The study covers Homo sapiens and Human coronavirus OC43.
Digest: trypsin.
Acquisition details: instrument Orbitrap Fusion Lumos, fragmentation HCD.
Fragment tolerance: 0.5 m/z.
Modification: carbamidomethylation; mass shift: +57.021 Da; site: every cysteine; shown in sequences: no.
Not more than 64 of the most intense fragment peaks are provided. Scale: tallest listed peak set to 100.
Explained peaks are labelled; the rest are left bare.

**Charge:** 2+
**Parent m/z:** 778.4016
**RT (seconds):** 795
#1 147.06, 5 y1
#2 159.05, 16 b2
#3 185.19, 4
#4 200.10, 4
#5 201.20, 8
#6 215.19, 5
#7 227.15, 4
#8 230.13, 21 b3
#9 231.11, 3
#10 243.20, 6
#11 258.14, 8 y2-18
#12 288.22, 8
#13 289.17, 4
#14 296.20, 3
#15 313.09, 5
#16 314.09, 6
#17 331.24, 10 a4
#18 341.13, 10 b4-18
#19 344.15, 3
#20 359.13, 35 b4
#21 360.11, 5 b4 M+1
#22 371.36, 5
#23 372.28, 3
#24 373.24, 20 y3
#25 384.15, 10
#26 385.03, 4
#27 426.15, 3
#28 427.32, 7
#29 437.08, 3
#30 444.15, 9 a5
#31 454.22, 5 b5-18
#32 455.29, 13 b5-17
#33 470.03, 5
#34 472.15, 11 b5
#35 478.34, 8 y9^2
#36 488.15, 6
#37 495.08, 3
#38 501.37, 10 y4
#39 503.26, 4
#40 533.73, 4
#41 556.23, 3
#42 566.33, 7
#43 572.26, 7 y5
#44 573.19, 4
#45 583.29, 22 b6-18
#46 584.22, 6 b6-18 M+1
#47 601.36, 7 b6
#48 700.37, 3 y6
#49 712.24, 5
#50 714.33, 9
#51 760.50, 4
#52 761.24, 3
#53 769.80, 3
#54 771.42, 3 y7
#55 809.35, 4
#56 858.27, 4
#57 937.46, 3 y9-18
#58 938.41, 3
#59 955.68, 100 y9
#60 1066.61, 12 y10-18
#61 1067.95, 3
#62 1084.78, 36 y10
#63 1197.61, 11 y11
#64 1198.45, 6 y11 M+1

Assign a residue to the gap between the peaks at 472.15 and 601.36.
The separation is 129.21, consistent with glutamate (E) at residue mass 129.04.

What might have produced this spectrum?
TGAEIEPSAQAKPEK - firm, 99%

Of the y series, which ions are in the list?
y1, y3, y4, y5, y6, y7, y9, y10 and y11.

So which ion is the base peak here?
The peak at m/z 955.68 comes from y9, that is, the last 9 residues (PSAQAKPEK), charge 1+.